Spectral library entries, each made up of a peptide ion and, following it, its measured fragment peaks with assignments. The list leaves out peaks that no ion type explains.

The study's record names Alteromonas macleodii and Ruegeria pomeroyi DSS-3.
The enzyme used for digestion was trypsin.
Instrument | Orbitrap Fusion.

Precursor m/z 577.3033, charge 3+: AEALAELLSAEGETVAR
157.133 129 internal AL-CO
159.076 238 internal SA
171.113 295 internal VA
173.092 434 a2
173.128 114 internal LS-CO
175.119 513 y1
183.113 123 internal LS-H2O
185.128 188 internal AL
201.087 808 b2
201.123 269 internal LS
246.156 247 y2
272.124 445 b3
288.118 111 internal SAE
314.170 257 internal EAL
345.223 125 y3
385.208 228 b4
446.273 325 y4
575.317 173 y5
585.287 228 b6
632.335 999 y6
673.355 242 y13²⁺
673.858 272 y13²⁺ 13C
698.367 182 b7
761.377 558 y7
832.415 397 y8
919.447 717 y9
1032.526 133 y10
ID confidence: almost certain, 99%